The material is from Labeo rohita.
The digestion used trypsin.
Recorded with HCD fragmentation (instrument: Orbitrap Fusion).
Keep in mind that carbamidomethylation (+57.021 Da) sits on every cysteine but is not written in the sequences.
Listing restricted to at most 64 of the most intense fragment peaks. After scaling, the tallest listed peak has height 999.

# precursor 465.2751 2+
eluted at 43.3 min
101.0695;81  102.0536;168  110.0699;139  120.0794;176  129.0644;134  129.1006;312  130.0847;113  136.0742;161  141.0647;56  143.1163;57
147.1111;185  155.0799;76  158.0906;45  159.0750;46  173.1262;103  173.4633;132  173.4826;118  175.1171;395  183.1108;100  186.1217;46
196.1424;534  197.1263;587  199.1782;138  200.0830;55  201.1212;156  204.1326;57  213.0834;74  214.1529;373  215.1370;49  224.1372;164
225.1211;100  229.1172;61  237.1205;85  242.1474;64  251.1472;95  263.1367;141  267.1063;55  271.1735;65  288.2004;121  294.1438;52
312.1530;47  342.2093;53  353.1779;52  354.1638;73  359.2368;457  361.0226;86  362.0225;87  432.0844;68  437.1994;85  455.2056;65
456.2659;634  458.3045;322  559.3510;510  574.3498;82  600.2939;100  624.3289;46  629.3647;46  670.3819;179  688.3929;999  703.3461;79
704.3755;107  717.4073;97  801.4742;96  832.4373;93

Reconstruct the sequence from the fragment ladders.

The 2+ precursor at m/z 465.2751 corresponds to a neutral mass of 928.536 Da.

y series (read from the C-terminus; start 19.018, water plus a proton):
y1 175.1171: +156.0993 = R
y2 288.2004: +113.0833 = L/I
y3 359.2368: +71.0364 = A
y4 458.3045: +99.0677 = V
y5 559.3510: +101.0465 = T
y6 688.3929: +129.0419 = E
y7 801.4742: +113.0813 = L/I
Intact peptide (MH+) less the final y ion: 128.07 = Q

With a calculated mass of 928.534 Da, QIETVALR is the matched peptide. The masses do not tell L from I, so that choice is not read from the ladders.

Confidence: near certain
Assigned peaks:
a1: 101.0695
imm E: 102.0536
y1-NH3: 158.0906
internal TV-CO: 173.1262
y1: 175.1171
internal TV-H2O: 183.1108
internal TV: 201.1212
a2: 214.1529
b2-H2O: 224.1372
b2-NH3: 225.1211
b2: 242.1474
y2-NH3: 271.1735
y2: 288.2004
y3-NH3: 342.2093
b3-H2O: 353.1779
b3-NH3: 354.1638
y3: 359.2368
b4-NH3: 455.2056
precursor-H2O 2+: 456.2659
y4: 458.3045
y5: 559.3510
b6-H2O: 624.3289
y6-H2O: 670.3819
y6: 688.3929
y7: 801.4742